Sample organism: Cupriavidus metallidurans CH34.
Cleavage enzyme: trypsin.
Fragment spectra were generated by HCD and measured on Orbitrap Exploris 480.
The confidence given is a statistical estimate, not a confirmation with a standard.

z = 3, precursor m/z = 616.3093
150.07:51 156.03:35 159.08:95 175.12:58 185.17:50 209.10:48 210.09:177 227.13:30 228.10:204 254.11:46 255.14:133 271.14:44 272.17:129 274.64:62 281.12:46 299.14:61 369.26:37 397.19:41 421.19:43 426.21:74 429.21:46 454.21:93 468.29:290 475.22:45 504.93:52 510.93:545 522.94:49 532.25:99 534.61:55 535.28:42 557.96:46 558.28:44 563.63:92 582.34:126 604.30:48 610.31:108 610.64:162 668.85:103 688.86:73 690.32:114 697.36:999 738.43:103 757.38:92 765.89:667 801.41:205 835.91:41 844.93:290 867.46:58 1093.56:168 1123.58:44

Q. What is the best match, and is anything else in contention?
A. GTSAHGSRPEEGVNPVPR [confident, 99%]

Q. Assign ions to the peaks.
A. 159.08 b2; 175.12 y1; 209.10 AH internal; 228.10 b3-H2O; 255.14 y2-NH3; 271.14 GVN internal; 272.17 y2; 299.14 b4-H2O; 426.21 b9++; 454.21 b5; 468.29 y4; 534.61 y15+++; 582.34 y5; 610.31 parent-H2O+++; 610.64 parent-H2O+++ M+1; 668.85 y12++; 688.86 y13-NH3++; 690.32 b14++; 697.36 y13++; 738.43 y7; 757.38 y14-NH3++; 765.89 y14++; 801.41 y15++; 844.93 y16++; 867.46 y8; 1093.56 y10